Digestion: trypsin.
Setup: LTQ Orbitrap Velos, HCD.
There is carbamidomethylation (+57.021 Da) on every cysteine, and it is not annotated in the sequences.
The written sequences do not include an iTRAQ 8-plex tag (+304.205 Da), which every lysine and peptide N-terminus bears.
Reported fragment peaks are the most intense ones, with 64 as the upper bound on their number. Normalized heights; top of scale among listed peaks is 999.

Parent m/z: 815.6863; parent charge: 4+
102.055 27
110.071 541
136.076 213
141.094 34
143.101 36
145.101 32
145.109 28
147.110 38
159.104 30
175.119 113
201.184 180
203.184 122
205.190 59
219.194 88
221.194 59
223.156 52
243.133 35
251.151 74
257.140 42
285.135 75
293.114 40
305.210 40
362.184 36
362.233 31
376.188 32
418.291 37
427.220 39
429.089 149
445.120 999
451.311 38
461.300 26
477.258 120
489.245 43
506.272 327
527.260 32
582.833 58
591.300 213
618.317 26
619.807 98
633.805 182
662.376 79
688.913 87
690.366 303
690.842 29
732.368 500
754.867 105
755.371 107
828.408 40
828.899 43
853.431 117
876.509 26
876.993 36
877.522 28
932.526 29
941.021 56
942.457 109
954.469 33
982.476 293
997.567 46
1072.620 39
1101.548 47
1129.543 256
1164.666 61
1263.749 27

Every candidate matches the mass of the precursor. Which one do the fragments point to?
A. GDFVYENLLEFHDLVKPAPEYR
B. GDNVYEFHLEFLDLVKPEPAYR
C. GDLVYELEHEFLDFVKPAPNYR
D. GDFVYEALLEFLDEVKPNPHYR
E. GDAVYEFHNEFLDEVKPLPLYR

Candidate B, GDNVYEFHLEFLDLVKPEPAYR. b and y ions with a match: 10 for A, 21 for B, 3 for C, 3 for D and 3 for E.

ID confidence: firm, 99%
Peak annotations: y1 (175.119), y4 (506.272), y6 (732.368), y7 (1164.666), y7^2 (582.833), y8 (1263.749), y9^2 (688.913), y12^2 (876.509), y13^2 (941.021), y14^2 (997.567), b1 (362.233), b2 (477.258), b3 (591.300), b4 (690.366), b5 (853.431), b6 (982.476), b7 (1129.543), b8^2 (633.805), b10^2 (754.867), b11^2 (828.408), b13^2 (942.457), y4-NH3 (489.245), a4 (662.376), a6 (954.469), a7 (1101.548), int. HL-CO (223.156), int. LE (243.133), int. HL (251.151), int. FH-CO (257.140), int. FH (285.135), int. YE (293.114), int. FLD (376.188), int. EFHL (527.260), imm(E) (102.055), imm(H) (110.071), imm(Y) (136.076), cleaved tag (305.210), b10^2 isotope (755.371), b11^2 isotope (828.899)